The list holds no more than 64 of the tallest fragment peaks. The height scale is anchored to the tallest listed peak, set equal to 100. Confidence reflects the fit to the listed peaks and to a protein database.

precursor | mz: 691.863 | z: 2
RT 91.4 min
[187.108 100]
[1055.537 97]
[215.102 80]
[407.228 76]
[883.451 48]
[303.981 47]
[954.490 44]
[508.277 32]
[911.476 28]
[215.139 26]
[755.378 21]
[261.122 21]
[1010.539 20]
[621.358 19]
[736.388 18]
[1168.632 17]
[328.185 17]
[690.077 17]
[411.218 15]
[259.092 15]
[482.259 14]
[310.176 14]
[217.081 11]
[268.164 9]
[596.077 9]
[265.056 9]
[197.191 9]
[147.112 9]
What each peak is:
147.112  y1
310.176  y2
407.228  y3
508.277  y4
621.358  y5
736.388  y6
883.451  y7
954.490  y8
1055.537  y9
1168.632  y10
215.102  b2
328.185  b3
411.218  b4-H2O
482.259  b5-H2O
187.108  a2
215.139  internal IT
261.122  internal PY
Peptide call: DVITAFDLTPYK (99%)
Molecular formula: C65H99N13O20
Share of listed intensity explained: 77%
Bonds covered: 10 of 11
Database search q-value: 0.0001
Order not shown by the fragments: D1-V2

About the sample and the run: The sample was prepared from Danio rerio. Experimental condition: material: photoreceptor outer segments (retina); genotype: bbs1 knockout; time: adult, 5 months; extract: sucrose gradient enriched outer segments. The digesting enzyme was trypsin. The mass spectrometer used was Q Exactive HF, with HCD as the fragmentation method.